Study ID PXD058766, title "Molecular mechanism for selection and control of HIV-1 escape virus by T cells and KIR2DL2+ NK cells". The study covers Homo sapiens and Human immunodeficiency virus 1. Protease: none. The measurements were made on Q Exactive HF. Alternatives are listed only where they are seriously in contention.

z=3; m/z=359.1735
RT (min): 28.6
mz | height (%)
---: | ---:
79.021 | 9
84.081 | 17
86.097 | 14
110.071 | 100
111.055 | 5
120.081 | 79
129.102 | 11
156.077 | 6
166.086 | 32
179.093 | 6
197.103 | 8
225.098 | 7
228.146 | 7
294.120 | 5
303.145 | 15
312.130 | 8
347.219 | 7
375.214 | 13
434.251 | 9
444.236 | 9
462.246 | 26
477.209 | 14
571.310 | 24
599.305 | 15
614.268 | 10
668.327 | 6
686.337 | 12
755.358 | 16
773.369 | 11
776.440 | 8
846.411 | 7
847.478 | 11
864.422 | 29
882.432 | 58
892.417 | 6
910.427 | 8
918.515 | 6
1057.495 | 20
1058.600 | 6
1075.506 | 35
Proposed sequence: RAFSHSSHF
Reliability: secure, 99%
Other contenders: none
Modifications: none
Formula: C48H66N16O13
Monoisotopic mass: 1074.4995 Da
Precursor error: -0.8 ppm
Bonds covered: 7 of 8
Protein match: Zinc finger protein GLI4 (GLI4, P10075)
Protein positions: 246-254
Species: Homo sapiens
Measured neutral mass: 1074.499 Da
Peak annotations: 110.071 -> imm H; 120.081 -> imm F; 166.086 -> y1; 197.103 -> internal SH-CO; 225.098 -> internal SH; 228.146 -> b2; 294.120 -> internal SHS-H2O; 303.145 -> y2; 312.130 -> internal SHS; 347.219 -> a3; 375.214 -> b3; 434.251 -> a4; 444.236 -> b4-H2O; 462.246 -> b4; 477.209 -> y4; 571.310 -> a5; 599.305 -> b5; 614.268 -> y5; 668.327 -> b6-H2O; 686.337 -> b6; 755.358 -> b7-H2O; 773.369 -> b7; 882.432 -> a8; 892.417 -> b8-H2O; 910.427 -> b8; 1075.506 -> p